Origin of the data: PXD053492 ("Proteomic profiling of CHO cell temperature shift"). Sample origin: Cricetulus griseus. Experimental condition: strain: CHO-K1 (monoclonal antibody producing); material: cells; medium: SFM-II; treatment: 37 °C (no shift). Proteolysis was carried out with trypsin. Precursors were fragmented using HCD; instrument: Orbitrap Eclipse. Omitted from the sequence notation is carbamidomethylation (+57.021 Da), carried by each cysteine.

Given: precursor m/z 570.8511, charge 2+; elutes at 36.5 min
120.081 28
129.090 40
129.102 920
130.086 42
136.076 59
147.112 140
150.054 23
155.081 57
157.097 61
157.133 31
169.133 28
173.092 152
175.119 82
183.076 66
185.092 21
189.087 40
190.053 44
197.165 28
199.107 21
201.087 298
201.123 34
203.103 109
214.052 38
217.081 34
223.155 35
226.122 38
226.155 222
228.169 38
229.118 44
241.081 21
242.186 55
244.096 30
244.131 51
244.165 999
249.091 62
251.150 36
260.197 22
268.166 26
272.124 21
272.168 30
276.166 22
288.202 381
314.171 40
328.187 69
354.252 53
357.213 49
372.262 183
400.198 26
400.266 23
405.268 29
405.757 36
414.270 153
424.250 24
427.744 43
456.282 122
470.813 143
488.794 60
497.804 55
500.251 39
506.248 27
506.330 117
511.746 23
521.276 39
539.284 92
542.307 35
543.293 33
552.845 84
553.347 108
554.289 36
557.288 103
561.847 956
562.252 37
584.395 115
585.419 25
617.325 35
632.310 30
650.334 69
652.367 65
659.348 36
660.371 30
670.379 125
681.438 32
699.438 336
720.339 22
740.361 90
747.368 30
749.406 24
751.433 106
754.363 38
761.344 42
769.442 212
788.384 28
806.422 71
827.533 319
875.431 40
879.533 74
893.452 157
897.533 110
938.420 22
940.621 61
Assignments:
mz,ion
147.11,y1
244.17,y2
372.26,y3
699.44,y6
827.53,y7
414.27,y7^2+
940.62,y8
470.81,y8^2+
506.33,y9^2+
201.09,b2
314.17,b3
557.29,b5
670.38,b6
769.44,b7
897.53,b8
497.80,b9^2+
129.10,y1-18
130.09,y1-17
226.16,y2-18
354.25,y3-18
405.27,y7-18^2+
405.76,y7-17^2+
183.08,b2-18
424.25,b4-18
539.28,b5-18
652.37,b6-18
751.43,b7-18
879.53,b8-18
488.79,b9-18^2+
173.09,a2
561.85,prec-18^2+
201.12,internal DL-28
228.17,internal VK
229.12,internal DL
242.19,internal IK
328.19,internal DLV
357.21,internal IKD
456.28,internal KDLV
Assignment: EAIKDLVKPK, probability 0.50; EAIKDIVKPK, probability 0.50
The sequence fits with Ile and with Leu.